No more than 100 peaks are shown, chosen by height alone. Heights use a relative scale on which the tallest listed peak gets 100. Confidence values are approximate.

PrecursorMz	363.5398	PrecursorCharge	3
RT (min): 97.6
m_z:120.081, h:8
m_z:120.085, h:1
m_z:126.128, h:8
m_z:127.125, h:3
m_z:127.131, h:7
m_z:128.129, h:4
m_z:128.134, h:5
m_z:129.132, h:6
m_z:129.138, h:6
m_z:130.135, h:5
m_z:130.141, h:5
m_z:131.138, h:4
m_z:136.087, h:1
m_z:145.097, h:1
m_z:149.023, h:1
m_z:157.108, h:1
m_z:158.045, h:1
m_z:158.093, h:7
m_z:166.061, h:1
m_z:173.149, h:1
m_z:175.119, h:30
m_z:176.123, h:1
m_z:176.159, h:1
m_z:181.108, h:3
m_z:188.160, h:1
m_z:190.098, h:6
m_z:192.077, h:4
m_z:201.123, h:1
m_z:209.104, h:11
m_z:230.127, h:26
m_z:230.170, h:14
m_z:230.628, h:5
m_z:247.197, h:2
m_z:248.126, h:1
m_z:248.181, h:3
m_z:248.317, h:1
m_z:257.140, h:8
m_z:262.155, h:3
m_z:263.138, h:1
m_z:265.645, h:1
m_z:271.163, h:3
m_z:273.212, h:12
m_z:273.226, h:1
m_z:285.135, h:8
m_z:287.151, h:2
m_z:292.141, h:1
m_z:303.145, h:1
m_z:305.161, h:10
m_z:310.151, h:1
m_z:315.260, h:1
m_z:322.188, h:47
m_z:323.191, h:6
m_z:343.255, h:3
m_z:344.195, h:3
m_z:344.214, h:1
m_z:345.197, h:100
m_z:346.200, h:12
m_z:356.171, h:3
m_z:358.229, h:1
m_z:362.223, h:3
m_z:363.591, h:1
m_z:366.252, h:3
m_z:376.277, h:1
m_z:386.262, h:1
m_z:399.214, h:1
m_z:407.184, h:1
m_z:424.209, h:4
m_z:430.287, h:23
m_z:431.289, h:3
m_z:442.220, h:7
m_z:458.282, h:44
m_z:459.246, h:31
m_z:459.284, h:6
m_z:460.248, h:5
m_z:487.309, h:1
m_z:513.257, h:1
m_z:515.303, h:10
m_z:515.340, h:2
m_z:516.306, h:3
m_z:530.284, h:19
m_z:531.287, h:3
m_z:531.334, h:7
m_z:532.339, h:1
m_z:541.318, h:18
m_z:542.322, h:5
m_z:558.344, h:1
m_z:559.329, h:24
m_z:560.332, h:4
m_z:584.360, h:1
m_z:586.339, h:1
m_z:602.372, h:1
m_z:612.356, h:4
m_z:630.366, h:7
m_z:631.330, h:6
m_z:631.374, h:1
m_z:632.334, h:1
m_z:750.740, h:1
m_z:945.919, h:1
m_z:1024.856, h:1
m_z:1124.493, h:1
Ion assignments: {"175.119": "y1", "322.188": "y2", "459.246": "y3", "230.127": "y3(2+)", "530.284": "y4", "265.645": "y4(2+)", "631.330": "y5", "345.197": "b1", "458.282": "b2", "559.329": "b3", "630.366": "b4", "157.108": "y1-18", "158.093": "y1-17", "305.161": "y2-17", "442.220": "y3-17", "513.257": "y4-17", "541.318": "b3-18", "612.356": "b4-18", "430.287": "a2", "531.334": "a3", "602.372": "a4", "181.108": "int(AH-28)", "209.104": "int(AH)", "257.140": "int(HF-28)", "285.135": "int(HF)", "292.141": "int(TAH-18)", "310.151": "int(TAH)", "356.171": "int(AHF)", "120.081": "imm F", "230.170": "cleaved tag", "126.128": "reporter ion", "127.125": "reporter ion", "127.131": "reporter ion", "128.129": "reporter ion", "128.134": "reporter ion", "129.132": "reporter ion", "129.138": "reporter ion", "130.135": "reporter ion", "130.141": "reporter ion", "131.138": "reporter ion", "176.123": "y1 M+1", "230.628": "y3(2+) M+1", "323.191": "y2 M+1", "346.200": "b1 M+1", "431.289": "a2 M+1", "459.284": "b2 M+1", "460.248": "y3 M+1", "531.287": "y4 M+1", "532.339": "a3 M+1", "542.322": "b3-18 M+1", "560.332": "b3 M+1", "631.374": "b4 M+1", "632.334": "y5 M+1"}
Peptide: [+229.1629]-DLTAHFR [secure]
Modifications: a TMT 6/10/11-plex tag on the N-terminus
Calculated monoisotopic mass: 1087.5977 Da
Explained intensity: 86%
Backbone bonds with an ion: 6 of 6
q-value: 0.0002
Protein's organism: Homo sapiens
Measured neutral mass: 1087.598 Da

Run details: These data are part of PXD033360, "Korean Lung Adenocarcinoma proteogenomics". Source organism: Homo sapiens. Protein cleavage by trypsin. Acquisition: HCD on Q Exactive.